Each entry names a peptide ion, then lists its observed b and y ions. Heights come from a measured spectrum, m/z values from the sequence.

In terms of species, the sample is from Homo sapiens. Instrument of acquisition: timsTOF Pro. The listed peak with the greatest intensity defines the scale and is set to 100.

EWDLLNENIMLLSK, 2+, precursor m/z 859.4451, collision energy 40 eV
• 234.145 [100.0] "y2"
• 316.129 [81.4] "b2"
• 347.229 [81.4] "y3"
• 431.156 [94.1] "b3"
• 460.313 [62.7] "y4"
• 544.240 [33.3] "b4"
• 591.353 [56.9] "y5"
• 657.324 [86.3] "b5"
• 704.438 [69.6] "y6"
• 818.480 [77.4] "y7"
• 947.523 [33.3] "y8"
• 1061.566 [74.5] "y9"
• 1127.537 [34.3] "b9"
• 1174.650 [46.1] "y10"
• 1258.577 [19.6] "b10"

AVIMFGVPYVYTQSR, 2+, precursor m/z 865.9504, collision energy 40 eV
• 284.197 [91.7] "b3"
• 415.237 [46.7] "b4"
• 562.306 [35.8] "b5"
• 619.327 [71.7] "b6"
• 654.321 [86.7] "y5"
• 718.396 [55.8] "b7"
• 1013.505 [100.0] "y8"
• 1112.573 [53.3] "y9"
• 1169.595 [40.0] "y10"
• 1316.663 [71.7] "y11"

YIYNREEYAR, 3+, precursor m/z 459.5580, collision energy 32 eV
• 409.219 [63.5] "y3"
• 469.228 [89.6] "y7^2+"
• 550.760 [82.6] "y8^2+"
• 607.302 [100.0] "y9^2+"
• 667.305 [56.5] "y5"
• 968.447 [32.2] "b7"

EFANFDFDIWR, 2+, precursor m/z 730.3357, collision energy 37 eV
• 277.118 [62.0] "b2"
• 361.198 [71.3] "y2"
• 462.198 [69.8] "b4"
• 474.282 [43.4] "y3"
• 589.309 [31.8] "y4"
• 724.294 [39.5] "b6"
• 736.378 [97.7] "y5"
• 851.405 [100.0] "y6"
• 998.473 [46.5] "y7"
• 1112.516 [25.6] "y8"
• 1183.553 [38.8] "y9"

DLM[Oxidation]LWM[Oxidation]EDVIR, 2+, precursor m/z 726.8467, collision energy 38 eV
• 229.118 [100.0] "b2"
• 387.271 [48.1] "y3"
• 502.298 [81.9] "y4"
• 631.341 [54.9] "y5"
• 1224.575 [21.8] "y9"

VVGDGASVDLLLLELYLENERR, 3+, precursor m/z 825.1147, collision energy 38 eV
• 256.166 [43.5] "b3"
• 428.214 [42.7] "b5"
• 586.283 [39.8] "b7"
• 667.857 [59.4] "y10^2+"
• 780.941 [44.9] "y12^2+"
• 837.483 [68.8] "y13^2+"
• 894.996 [100.0] "y14^2+"
• 944.531 [37.0] "y15^2+"
• 988.047 [70.3] "y16^2+"
• 1052.076 [69.6] "y18^2+"
• 1109.589 [75.3] "y19^2+"
• 1138.100 [72.5] "y20^2+"
• 1139.631 [69.6] "b12"
• 1187.634 [87.7] "y21^2+"

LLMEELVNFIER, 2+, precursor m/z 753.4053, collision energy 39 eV
• 227.175 [70.8] "b2"
• 304.162 [51.5] "y2"
• 358.216 [54.4] "b3"
• 417.246 [73.1] "y3"
• 487.258 [42.7] "b4"
• 564.314 [27.5] "y4"
• 616.301 [31.0] "b5"
• 678.357 [45.0] "y5"
• 729.385 [75.4] "b6"
• 777.425 [100.0] "y6"
• 828.454 [24.6] "b7"
• 890.509 [33.9] "y7"
• 1019.552 [32.2] "y8"
• 1148.595 [42.1] "y9"
• 1279.635 [25.1] "y10"

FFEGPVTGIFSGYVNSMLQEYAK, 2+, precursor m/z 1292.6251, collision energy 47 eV
• 381.213 [51.5] "y3"
• 510.256 [44.2] "y4"
• 578.261 [70.3] "b5"
• 638.314 [37.0] "y5"
• 677.329 [13.8] "b6"
• 751.398 [43.5] "y6"
• 778.377 [72.5] "b7"
• 835.398 [26.1] "b8"
• 882.439 [55.1] "y7"
• 948.483 [100.0] "b9"
• 969.471 [60.2] "y8"
• 1083.514 [15.9] "y9"
• 1095.551 [22.5] "b10"
• 1182.582 [48.6] "y10"
• 1182.583 [21.0] "b11"
• 1402.668 [42.7] "y12"

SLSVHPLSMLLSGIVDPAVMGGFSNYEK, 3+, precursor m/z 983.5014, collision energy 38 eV
• 524.283 [52.9] "b5"
• 589.834 [58.7] "b11^2+"
• 640.294 [56.2] "y5"
• 650.306 [63.9] "y12^2+"
• 661.860 [56.8] "b13^2+"
• 707.819 [64.5] "y13^2+"
• 718.403 [100.0] "b14^2+"
• 734.420 [31.0] "b7"
• 757.353 [37.4] "y14^2+"
• 787.362 [31.6] "y6"
• 813.895 [53.6] "y15^2+"
• 821.452 [29.7] "b8"
• 825.450 [47.1] "b16^2+"
• 842.406 [46.5] "y16^2+"
• 844.384 [34.8] "y7"
• 885.922 [60.0] "y17^2+"
• 901.405 [40.0] "y8"
• 909.495 [68.4] "b18^2+"
• 952.492 [25.8] "b9"
• 1024.550 [37.4] "b20^2+"
• 1032.446 [62.6] "y9"
• 1053.060 [50.3] "b21^2+"
• 1065.576 [37.4] "b10"
• 1178.660 [43.2] "b11"
• 1202.551 [33.5] "y11"
• 1265.692 [35.5] "b12"
• 1299.604 [30.3] "y12"
• 1322.714 [16.1] "b13"
• 1414.631 [40.0] "y13"
• 1435.798 [29.7] "b14"
• 1649.893 [27.1] "b16"

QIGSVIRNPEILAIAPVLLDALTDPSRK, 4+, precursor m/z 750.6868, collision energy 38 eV
• 487.299 [79.7] "y4"
• 547.801 [16.4] "b10^2+"
• 602.326 [43.0] "y5"
• 604.343 [74.2] "b11^2+"
• 614.848 [100.0] "y11^2+"
• 660.885 [55.5] "b12^2+"
• 703.373 [93.8] "y6"
• 712.909 [69.5] "y13^2+"
• 748.428 [41.4] "y14^2+"
• 754.457 [35.2] "b7"
• 804.970 [70.3] "y15^2+"
• 816.457 [49.2] "y7"
• 887.495 [29.7] "y8"
• 1002.521 [46.9] "y9"
• 1094.595 [55.5] "b10"
• 1115.605 [43.8] "y10"
• 1424.811 [14.8] "y13"

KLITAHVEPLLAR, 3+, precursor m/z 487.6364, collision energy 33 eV
• 285.192 [58.4] "y5^2+"
• 359.240 [70.4] "y3"
• 472.324 [63.4] "y4"
• 503.296 [50.7] "y9^2+"
• 527.355 [35.2] "b5"
• 569.377 [100.0] "y5"
• 664.414 [24.6] "b6"
• 698.420 [33.8] "y6"
• 763.482 [26.8] "b7"
• 797.488 [77.4] "y7"
• 934.547 [36.6] "y8"
• 1005.584 [44.4] "y9"
• 1106.632 [37.3] "y10"